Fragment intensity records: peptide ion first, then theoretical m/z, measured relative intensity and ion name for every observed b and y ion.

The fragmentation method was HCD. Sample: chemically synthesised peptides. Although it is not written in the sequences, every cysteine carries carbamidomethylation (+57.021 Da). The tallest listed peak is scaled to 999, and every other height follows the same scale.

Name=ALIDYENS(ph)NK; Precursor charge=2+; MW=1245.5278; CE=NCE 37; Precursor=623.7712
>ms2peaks
147.113 (220) y1
185.128 (999) b2
261.156 (240) y2
298.213 (50) b3
542.197 (90) y4
949.330 (300) y7
1062.414 (80) y8

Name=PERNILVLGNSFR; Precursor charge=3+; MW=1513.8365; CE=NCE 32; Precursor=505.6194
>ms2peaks
175.119 (70) y1
249.127 (60) b4++
305.669 (360) b5++
322.187 (30) y2
347.188 (20) y6++
362.211 (320) b6++
383.204 (20) b3
409.219 (50) y3
411.745 (80) b7++
497.247 (140) b4
523.262 (190) y4
580.284 (999) y5
610.331 (470) b5
693.368 (859) y6
709.399 (60) y12++
723.415 (589) b6
792.436 (450) y7
822.483 (400) b7
905.520 (30) y8

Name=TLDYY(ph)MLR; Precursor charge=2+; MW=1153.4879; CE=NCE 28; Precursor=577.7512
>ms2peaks
175.119 (60) y1
215.139 (150) b2
330.166 (70) b3
413.172 (30) y5++
419.243 (30) y3
470.685 (20) y6++
527.227 (20) y7++
662.273 (120) y4
825.336 (240) y5
940.363 (999) y6
1053.448 (30) y7

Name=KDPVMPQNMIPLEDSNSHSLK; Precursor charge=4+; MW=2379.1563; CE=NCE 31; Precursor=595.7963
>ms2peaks
147.113 (110) y1
244.129 (60) b2
260.197 (20) y2
343.185 (30) y6++
347.229 (40) y3
386.701 (10) y7++
398.705 (10) b7++
409.539 (90) y11+++
440.250 (130) b4
444.215 (30) y8++
455.726 (80) b8++
484.288 (20) y4
508.736 (40) y9++
521.246 (90) b9++
565.278 (70) y10++
571.291 (350) b5
577.788 (20) b10++
613.804 (999) y11++
670.346 (130) y12++
685.363 (40) y6
735.867 (10) y13++
772.395 (80) y7
792.888 (20) y14++
796.402 (50) b7
887.422 (90) y8
905.444 (10) y16++
910.445 (120) b8
1016.464 (180) y9
1017.475 (70) b18++
1041.486 (100) b9
1129.548 (50) y10
1154.570 (10) b10
1226.601 (160) y11